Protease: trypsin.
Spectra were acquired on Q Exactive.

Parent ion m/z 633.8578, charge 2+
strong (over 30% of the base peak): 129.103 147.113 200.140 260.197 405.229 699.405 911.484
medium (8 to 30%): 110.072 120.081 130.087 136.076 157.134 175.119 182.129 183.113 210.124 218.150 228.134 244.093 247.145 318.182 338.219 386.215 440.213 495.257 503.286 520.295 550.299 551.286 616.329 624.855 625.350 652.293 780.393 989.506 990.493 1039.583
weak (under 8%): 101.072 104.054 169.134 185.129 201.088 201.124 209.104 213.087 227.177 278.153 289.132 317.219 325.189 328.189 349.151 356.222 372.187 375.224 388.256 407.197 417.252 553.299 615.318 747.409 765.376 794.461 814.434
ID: QVKPDPVQDIK (almost certain, 99%)
Elemental formula: C56H95N15O18 | Precursor mass error: +2.4 ppm | Cleavages seen: 8 of 10 | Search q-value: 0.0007 | Observed mass: 1265.701 Da | Termini: one end was not made by the enzyme
Fragment matches: 101.07 a1; 129.10 y1-H2O; 130.09 y1-NH3; 147.11 y1; 200.14 a2; 210.12 b2-H2O; 213.09 int. PD; 228.13 b2; 244.09 int. QD; 260.20 y2; 325.19 int. PVQ; 338.22 b3-H2O; 375.22 y3; 440.21 int. DPVQ; 495.26 b9-H2O++; 503.29 y4; 520.30 y9++; 550.30 b5-H2O; 551.29 b5-NH3; 553.30 int. PVQDI; 624.86 precursor-H2O++; 625.35 precursor-NH3++; 652.29 int. PDPVQD; 699.41 y6; 747.41 b7-NH3; 814.43 y7; 911.48 y8; 989.51 b9-H2O; 990.49 b9-NH3; 1039.58 y9